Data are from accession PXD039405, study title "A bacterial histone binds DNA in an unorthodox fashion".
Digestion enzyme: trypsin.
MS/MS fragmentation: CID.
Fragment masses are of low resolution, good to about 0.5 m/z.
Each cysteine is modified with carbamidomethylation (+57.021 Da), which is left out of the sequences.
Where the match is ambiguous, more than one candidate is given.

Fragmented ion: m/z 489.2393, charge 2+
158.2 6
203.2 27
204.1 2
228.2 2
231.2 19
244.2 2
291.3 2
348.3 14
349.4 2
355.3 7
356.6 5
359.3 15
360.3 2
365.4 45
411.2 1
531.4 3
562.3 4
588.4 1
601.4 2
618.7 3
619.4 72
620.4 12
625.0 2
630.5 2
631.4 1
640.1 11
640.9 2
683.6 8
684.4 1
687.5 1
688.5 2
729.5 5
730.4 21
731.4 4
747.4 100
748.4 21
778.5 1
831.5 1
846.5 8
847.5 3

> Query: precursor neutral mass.
976.464 Da, from (m/z − 1.00728) × 2.

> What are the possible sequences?
MVQGDVGSGK
Reliability: 0.99

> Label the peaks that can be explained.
[(747.4, "y8"), (619.4, "y7"), (365.4, "y8-H2O²⁺"), (203.2, "a2"), (730.4, "y8-NH3"), (748.4, "y8+i"), (231.2, "b2"), (359.3, "b3"), (348.3, "y4"), (620.4, "y7+i"), (846.5, "y9"), (729.5, "y8-H2O"), (731.4, "y8-NH3+i"), (562.3, "y6"), (531.4, "b5"), (847.5, "y9+i"), (630.5, "b6"), (291.3, "y3"), (360.3, "b3+i"), (601.4, "y7-H2O")]

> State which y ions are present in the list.
y3, y4, y6, y7, y8 and y9.

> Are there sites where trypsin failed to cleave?
No missed cleavages.

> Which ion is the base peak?
The ion y8 accounts for m/z 747.4: the last 8 residues (QGDVGSGK), charge 1+.